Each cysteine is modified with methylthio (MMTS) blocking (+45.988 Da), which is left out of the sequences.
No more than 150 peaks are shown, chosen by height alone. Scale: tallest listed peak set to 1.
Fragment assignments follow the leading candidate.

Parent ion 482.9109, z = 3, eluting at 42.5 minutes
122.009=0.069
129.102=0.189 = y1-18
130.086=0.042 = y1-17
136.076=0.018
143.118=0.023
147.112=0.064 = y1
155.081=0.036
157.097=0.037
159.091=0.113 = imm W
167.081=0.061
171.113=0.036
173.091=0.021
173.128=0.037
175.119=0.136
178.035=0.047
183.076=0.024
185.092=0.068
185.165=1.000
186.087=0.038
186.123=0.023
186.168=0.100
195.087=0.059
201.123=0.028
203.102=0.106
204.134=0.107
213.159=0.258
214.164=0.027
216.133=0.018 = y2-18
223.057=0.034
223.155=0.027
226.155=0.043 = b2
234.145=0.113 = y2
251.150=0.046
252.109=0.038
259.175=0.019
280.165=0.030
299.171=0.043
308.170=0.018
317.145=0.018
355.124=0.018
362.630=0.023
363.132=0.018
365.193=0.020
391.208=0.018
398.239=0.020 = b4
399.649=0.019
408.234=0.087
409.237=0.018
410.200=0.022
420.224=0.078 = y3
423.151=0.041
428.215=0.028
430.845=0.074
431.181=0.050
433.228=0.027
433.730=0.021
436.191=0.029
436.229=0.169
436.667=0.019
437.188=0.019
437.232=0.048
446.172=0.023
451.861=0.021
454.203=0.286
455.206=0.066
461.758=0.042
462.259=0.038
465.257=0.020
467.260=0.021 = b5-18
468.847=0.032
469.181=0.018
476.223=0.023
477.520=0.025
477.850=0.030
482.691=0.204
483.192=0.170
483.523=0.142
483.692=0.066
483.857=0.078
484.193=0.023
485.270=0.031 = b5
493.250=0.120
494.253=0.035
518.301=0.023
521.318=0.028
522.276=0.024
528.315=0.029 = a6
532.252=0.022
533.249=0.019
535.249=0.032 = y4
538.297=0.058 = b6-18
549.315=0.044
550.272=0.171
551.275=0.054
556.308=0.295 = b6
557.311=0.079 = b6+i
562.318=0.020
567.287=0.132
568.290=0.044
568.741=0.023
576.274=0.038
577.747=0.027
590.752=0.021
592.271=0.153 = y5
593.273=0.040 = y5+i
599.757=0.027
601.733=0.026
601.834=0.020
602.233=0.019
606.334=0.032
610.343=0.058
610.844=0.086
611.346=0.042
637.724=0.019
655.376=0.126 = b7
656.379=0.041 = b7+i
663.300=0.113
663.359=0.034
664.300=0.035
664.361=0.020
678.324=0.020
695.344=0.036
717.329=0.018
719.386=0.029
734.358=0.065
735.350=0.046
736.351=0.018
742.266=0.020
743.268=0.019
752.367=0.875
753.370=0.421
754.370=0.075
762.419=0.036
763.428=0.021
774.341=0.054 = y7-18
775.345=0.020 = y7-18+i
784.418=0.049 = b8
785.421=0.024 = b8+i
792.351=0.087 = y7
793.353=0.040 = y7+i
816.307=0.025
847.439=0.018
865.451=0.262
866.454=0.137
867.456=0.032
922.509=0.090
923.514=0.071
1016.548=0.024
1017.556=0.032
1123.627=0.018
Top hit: KPTASAVEAGDWSK 99%
Mods: none | Elemental formula: C63H99N17O22 | Calculated mass: 1445.7151 Da | Mass error: -2.9 ppm | Matched intensity: 18% | Bond coverage: 11 of 13 | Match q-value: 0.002 | From protein: EF-hand domain-containing protein (AXG93_4620s1440, A0A176VWZ9) | Location: 205-218 | Species: Marchantia polymorpha | Neutral mass: 1445.711 Da

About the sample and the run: Sampled organism(s): Marchantia polymorpha. The proteins had been digested by trypsin. Instrument = Orbitrap Exploris 480; fragmentation = HCD.